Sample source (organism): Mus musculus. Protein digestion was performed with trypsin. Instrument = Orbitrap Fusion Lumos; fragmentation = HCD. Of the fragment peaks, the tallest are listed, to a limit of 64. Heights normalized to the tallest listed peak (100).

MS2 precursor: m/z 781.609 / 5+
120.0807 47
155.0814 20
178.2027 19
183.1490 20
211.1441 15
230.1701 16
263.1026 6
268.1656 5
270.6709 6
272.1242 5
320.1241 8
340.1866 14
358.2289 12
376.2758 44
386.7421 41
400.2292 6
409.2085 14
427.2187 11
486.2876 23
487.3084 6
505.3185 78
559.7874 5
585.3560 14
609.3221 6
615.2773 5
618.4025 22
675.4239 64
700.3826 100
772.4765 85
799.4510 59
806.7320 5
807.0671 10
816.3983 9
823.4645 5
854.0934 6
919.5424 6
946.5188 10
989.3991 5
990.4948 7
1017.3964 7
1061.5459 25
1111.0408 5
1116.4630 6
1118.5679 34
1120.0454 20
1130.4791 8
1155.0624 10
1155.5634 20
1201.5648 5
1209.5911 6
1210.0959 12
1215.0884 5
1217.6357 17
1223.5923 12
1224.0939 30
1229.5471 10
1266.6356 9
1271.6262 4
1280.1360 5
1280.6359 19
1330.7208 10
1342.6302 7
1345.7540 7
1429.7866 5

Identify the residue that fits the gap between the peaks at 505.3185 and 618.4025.
The step is 113.0840; leucine or isoleucine (L/I) has residue mass 113.0841 and matches it.

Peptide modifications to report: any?
Yes, list a TMT 6/10/11-plex tag on the N-terminus, carbamidomethylation on C12 and a TMT 6/10/11-plex tag on K31.

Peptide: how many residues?
Peptide length = 31 residues.

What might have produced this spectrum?
(tmt)-QQVDVFDGVLVC(cam)TGHHTDAHLPLESFPGIEK(tmt)
P(correct): 0.99
Other possibilities: -

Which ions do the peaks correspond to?
120.08: immonium F
155.08: int. PG
183.15: int. LP-CO
211.14: int. LP
230.17: tag ion
263.10: int. FD
268.17: int. PGI
272.12: int. DGV
320.12: int. FDG
340.19: int. PLE
358.23: b_1
376.28: y_1
386.74: y_5++
427.22: int. PLES
486.29: b_2
487.31: y_2-H2O
505.32: y_2
585.36: b_3
618.40: y_3
675.42: y_4
700.38: b_4
772.48: y_5
799.45: b_5
919.54: y_6
946.52: b_6
1061.55: b_7
1111.04: b_18-NH3++
1118.57: b_8
1155.06: b_19++
1155.56: b_19++ 13C
1215.09: b_20-NH3++
1217.64: b_9
1223.59: b_20++
1224.09: b_20++ 13C
1271.63: b_21-NH3++
1280.14: b_21++
1330.72: b_10
1345.75: y_10
1429.79: b_11

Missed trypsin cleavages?
Zero missed sites.

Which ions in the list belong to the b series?
b1, b2, b3, b4, b5, b6, b7, b8, b9, b10, b11, b19, b20 and b21.

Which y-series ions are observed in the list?
y1, y2, y3, y4, y5, y6 and y10.

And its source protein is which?
Flavin-containing monooxygenase 5 (Fmo5, P97872), residues 136 to 166.